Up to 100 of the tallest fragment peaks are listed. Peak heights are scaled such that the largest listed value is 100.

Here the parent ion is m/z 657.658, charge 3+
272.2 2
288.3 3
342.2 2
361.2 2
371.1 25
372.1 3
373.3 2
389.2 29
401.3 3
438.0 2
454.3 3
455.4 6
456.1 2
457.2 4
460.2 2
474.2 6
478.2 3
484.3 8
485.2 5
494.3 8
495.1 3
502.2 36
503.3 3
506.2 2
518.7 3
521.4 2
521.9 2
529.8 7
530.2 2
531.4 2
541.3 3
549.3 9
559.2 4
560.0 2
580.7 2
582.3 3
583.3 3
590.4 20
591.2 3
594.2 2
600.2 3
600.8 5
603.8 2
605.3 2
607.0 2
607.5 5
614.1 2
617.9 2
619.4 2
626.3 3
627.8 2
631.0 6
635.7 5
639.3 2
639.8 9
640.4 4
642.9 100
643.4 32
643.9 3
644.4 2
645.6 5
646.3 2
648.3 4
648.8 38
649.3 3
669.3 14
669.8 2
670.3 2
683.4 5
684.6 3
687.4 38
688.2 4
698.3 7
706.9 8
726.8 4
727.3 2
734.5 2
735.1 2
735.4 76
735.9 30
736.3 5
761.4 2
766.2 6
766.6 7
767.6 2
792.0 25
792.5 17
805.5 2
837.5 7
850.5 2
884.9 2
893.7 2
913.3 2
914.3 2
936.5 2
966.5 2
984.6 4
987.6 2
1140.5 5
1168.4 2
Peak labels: y5 at 607.5; y9 at 987.6; y9^2+ at 494.3; y12^2+ +PEA at 642.9; y14^2+ +GQ at 735.4; y15^2+ +L at 792.0; b3 +DSW at 389.2; b4 +L at 502.2; b5 +G at 559.2; b6 +Q at 687.4; b8 +PE at 913.3; b9 +A at 984.6; b3-18 at 371.1; b6-18 at 669.3; a3 at 361.2; y5-17 or y16^3+ at 590.4; b3-18 13C at 372.1; b4 13C at 503.3; b5 13C at 560.0; b6 13C at 688.2
Candidates: {"DSWLGQPEAPSPVPHPTR": 0.99}
Calculated mass: 1969.9646 Da
Protein: UDP-glucose 6-dehydrogenase (AB1Y20_010928, A0AB34IPW3)
Protein positions: 8-25
Organism: Prymnesium parvum
Precursor neutral mass: 1969.952 Da
Residues the ladder does not order: D1-W3, P7-E8, P10-V13, P14-R18

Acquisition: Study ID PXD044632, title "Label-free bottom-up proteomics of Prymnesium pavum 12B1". Sample organism: Prymnesium parvum. The sample: strain: 12B1; material: lyophilized cell pellet; extract: tryptic peptides (urea/SDS lysate). Proteins were cut into peptides with trypsin. Fragment spectra were generated by CID and measured on Orbitrap Fusion. Fragment m/z values are accurate only to about 0.5.